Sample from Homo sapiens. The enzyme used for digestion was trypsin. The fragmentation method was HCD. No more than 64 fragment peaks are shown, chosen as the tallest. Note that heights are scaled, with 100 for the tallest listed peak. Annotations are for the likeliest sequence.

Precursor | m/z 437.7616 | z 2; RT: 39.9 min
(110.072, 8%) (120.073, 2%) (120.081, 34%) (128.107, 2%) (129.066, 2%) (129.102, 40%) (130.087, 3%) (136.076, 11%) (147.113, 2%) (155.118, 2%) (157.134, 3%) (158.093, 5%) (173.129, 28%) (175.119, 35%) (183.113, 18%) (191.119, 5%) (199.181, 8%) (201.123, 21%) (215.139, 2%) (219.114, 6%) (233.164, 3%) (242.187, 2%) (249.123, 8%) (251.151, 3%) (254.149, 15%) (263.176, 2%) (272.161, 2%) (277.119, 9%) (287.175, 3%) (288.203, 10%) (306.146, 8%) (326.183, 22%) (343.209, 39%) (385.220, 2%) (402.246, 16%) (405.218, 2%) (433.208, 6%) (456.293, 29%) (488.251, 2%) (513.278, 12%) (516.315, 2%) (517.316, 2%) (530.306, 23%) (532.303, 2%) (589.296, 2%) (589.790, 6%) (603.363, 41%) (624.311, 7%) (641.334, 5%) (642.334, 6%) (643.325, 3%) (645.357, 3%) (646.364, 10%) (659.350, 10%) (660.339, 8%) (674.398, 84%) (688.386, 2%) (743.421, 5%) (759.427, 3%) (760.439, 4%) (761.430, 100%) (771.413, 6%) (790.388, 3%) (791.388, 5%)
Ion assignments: 175.12 y1, 343.21 y3, 456.29 y4, 603.36 y5, 674.40 y6, 761.43 y7, 201.12 b2, 272.16 b3, 158.09 y1-17, 326.18 y3-17, 743.42 y7-18, 183.11 b2-18, 254.15 b3-18, 173.13 a2, 191.12 int(AF-28), 219.11 int(AF), 306.15 int(SAF), 120.08 imm. F
What it could be:
1. ISAFLPAR (confidence 95%)
2. LSAFLPAR (confidence 5%)
The sequence fits with Ile and with Leu.
Modified residues: none
Monoisotopic mass: 873.5072 Da
Bond coverage: 6 of 7